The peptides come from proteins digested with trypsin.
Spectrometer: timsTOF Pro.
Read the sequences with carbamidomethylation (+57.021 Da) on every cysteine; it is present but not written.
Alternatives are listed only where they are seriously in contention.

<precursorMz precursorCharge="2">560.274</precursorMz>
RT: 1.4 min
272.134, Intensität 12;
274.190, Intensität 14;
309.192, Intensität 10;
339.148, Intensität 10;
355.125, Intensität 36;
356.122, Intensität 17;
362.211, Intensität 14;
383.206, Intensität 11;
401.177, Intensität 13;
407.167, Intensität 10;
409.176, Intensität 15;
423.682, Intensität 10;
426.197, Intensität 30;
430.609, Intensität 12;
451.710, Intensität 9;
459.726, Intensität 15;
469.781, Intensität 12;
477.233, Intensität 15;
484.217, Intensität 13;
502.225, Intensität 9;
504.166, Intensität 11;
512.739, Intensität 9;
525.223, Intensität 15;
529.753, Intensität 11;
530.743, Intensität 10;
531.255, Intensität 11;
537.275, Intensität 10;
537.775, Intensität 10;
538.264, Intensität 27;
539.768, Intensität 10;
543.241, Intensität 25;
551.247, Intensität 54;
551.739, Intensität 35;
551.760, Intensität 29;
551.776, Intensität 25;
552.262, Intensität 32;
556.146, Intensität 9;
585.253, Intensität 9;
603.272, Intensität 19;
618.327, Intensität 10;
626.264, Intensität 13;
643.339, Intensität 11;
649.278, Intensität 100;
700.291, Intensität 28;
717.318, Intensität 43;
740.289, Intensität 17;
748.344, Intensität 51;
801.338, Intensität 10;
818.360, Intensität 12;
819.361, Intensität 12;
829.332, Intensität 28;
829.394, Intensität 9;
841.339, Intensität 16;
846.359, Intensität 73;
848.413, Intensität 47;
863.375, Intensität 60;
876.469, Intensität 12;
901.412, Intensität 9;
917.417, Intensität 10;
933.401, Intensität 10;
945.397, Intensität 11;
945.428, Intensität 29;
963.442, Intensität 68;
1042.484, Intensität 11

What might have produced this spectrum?
- RDETTNEVR (prob. 0.99)

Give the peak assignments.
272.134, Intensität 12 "b2";
274.190, Intensität 14 "y2";
309.192, Intensität 10 "unknown";
339.148, Intensität 10 "unknown";
355.125, Intensität 36 "unknown";
356.122, Intensität 17 "unknown";
362.211, Intensität 14 "unknown";
383.206, Intensität 11 "unknown";
401.177, Intensität 13 "b3";
407.167, Intensität 10 "unknown";
409.176, Intensität 15 "unknown";
423.682, Intensität 10 "b7²⁺";
426.197, Intensität 30 "unknown";
430.609, Intensität 12 "unknown";
451.710, Intensität 9 "unknown";
459.726, Intensität 15 "unknown";
469.781, Intensität 12 "unknown";
477.233, Intensität 15 "unknown";
484.217, Intensität 13 "b4-H2O";
502.225, Intensität 9 "b4";
504.166, Intensität 11 "unknown";
512.739, Intensität 9 "unknown";
525.223, Intensität 15 "unknown";
529.753, Intensität 11 "unknown";
530.743, Intensität 10 "unknown";
531.255, Intensität 11 "unknown";
537.275, Intensität 10 "unknown";
537.775, Intensität 10 "unknown";
538.264, Intensität 27 "unknown";
539.768, Intensität 10 "unknown";
543.241, Intensität 25 "unknown";
551.247, Intensität 54 "unknown";
551.739, Intensität 35 "unknown";
551.760, Intensität 29 "p-NH3²⁺";
551.776, Intensität 25 "unknown";
552.262, Intensität 32 "p-NH3²⁺ isotope";
556.146, Intensität 9 "unknown";
585.253, Intensität 9 "b5-H2O";
603.272, Intensität 19 "b5";
618.327, Intensität 10 "y5";
626.264, Intensität 13 "unknown";
643.339, Intensität 11 "unknown";
649.278, Intensität 100 "unknown";
700.291, Intensität 28 "b6-NH3";
717.318, Intensität 43 "b6";
740.289, Intensität 17 "unknown";
748.344, Intensität 51 "unknown";
801.338, Intensität 10 "unknown";
818.360, Intensität 12 "a7";
819.361, Intensität 12 "a7 isotope";
829.332, Intensität 28 "b7-NH3";
829.394, Intensität 9 "unknown";
841.339, Intensität 16 "unknown";
846.359, Intensität 73 "b7";
848.413, Intensität 47 "y7";
863.375, Intensität 60 "unknown";
876.469, Intensität 12 "unknown";
901.412, Intensität 9 "unknown";
917.417, Intensität 10 "unknown";
933.401, Intensität 10 "unknown";
945.397, Intensität 11 "unknown";
945.428, Intensität 29 "b8";
963.442, Intensität 68 "y8";
1042.484, Intensität 11 "unknown"

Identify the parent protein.
PUM-HD domain-containing protein (EDS130_LOCUS1673, A0A813NQU9, Adineta ricciae), residues 454 to 462; number of other genes with the same peptide: 1.

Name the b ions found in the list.
b2, b3, b4, b5, b6, b7 and b8.